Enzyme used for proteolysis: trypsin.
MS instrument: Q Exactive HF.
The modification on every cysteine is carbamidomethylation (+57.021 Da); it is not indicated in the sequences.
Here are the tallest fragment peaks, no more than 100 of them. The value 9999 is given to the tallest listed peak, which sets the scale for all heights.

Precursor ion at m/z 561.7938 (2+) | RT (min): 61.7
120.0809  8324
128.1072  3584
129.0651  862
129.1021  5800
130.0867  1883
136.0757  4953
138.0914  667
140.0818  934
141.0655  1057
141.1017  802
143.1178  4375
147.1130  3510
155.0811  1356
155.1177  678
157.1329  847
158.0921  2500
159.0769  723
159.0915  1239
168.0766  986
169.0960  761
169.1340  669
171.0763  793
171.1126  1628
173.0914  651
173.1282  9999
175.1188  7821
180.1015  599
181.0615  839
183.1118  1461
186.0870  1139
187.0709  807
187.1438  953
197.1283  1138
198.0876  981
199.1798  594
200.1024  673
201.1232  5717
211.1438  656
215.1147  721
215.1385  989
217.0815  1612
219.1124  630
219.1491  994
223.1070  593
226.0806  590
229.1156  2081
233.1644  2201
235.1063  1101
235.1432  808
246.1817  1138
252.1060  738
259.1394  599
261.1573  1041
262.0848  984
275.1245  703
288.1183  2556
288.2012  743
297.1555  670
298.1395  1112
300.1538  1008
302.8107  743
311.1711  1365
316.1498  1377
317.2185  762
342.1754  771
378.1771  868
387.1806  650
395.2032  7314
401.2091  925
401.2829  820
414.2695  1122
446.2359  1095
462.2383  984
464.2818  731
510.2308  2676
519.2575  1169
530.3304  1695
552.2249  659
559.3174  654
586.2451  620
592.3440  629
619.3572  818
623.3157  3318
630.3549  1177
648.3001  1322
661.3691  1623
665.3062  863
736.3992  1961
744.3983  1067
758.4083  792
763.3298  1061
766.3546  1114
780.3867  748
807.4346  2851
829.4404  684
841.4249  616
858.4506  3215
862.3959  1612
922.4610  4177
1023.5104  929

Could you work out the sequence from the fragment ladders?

For the precursor at m/z 561.7938 in charge state 2+, the neutral mass is 1121.573 Da.

y ions: C-terminus first, starting mass water plus a proton (19.018):
y1 175.1188: +156.1010 = R
y3 395.2032: +220.0844 = a gap that may be G + Y (this step gives no order)
y4 510.2308: +115.0276 = D
y5 623.3157: +113.0849 = L/I
y6 736.3992: +113.0835 = L/I
y7 807.4346: +71.0354 = A
y8 922.4610: +115.0264 = D
y9 1023.5104: +101.0494 = T
From the end of the y ladder to the whole peptide (MH+): 99.07 = V

From the N-terminus, the b series, with one proton (1.007) as its origin:
b2 201.1232: +200.1159 = a gap that may be L/I + S, or T + V (this step gives no order)
b3 316.1498: +115.0266 = D

Reading, N- to C-terminus: VTDALLD[220.0844 Da]R (unresolved stretches are given as masses). Each L may be isoleucine.

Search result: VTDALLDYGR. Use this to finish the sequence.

YG accounts for the 220.0844 gap (calc. 220.085).
Its calculated mass is 1121.572 Da, and the precursor gives 1121.573.

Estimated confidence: very strong, 99%
Ion assignments: 173.1282 is a2, 175.1188 is y1, 395.2032 is y3, 201.1232 is b2, 136.0757 is imm Y, 922.4610 is y8, 623.3157 is y5, 807.4346 is y7, 510.2308 is y4, 288.1183 is internal TDA, 158.0921 is y1-NH3, 736.3992 is y6, 183.1118 is b2-H2O, 316.1498 is b3, 298.1395 is b3-H2O, 300.1538 is internal DAL, 1023.5104 is y9, 378.1771 is y3-NH3, 215.1147 is y2-NH3